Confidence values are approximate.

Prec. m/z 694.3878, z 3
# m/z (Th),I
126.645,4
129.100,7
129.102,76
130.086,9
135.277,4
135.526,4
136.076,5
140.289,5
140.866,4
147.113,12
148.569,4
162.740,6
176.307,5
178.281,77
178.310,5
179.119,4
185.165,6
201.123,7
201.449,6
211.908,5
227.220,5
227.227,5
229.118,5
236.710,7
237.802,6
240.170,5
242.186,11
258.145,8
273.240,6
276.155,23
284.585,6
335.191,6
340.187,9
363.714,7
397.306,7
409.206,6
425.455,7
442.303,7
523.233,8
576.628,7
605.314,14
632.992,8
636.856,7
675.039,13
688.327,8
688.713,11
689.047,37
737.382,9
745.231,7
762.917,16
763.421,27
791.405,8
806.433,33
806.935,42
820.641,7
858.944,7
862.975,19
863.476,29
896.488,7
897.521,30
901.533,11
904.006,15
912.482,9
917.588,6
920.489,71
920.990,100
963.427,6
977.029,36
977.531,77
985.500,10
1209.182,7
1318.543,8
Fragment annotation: 147.113 [y1]; 276.155 [y2]; 605.314 [y5]; 762.917 [y13^2]; 806.433 [y14^2]; 862.975 [y15^2]; 920.489 [y16^2]; 977.029 [y17^2]; 242.186 [b2]; 129.102 [y1-H2O]; 130.086 [y1-NH3]; 258.145 [y2-H2O]; 340.187 [b3-NH3]; 688.713 [p-NH3^3]; 763.421 [y13^2+i]; 806.935 [y14^2+i]; 863.476 [y15^2+i]; 920.990 [y16^2+i]; 977.531 [y17^2+i]
Leading candidate: KIDISPPRVELLDVTEEK
Estimated probability: 90%
Lower-ranked matches: none in contention
Modified residues: none
Molecular formula: C92H157N23O31
Monoisotopic mass: 2080.1416 Da
Matched intensity: 56%
Bonds covered: 8 of 17
From protein: Flagellar motor switch phosphatase FliY (fliY, P24073)
Taxon: Bacillus subtilis
Observed mass: 2080.142 Da
Stretches of unproven order: P6-D13, V14-E16

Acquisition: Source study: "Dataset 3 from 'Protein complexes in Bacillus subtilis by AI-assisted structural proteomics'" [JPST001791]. Organism(s): Bacillus subtilis subsp. subtilis str. 168. Sample details: strain: 168; material: cells, soluble proteome; treatment: in-cell crosslinking with DSSO; extract: crosslinked peptides enriched by cation exchange and size exclusion chromatography. Proteolysis was carried out with trypsin. Source instrument: Orbitrap Fusion Lumos.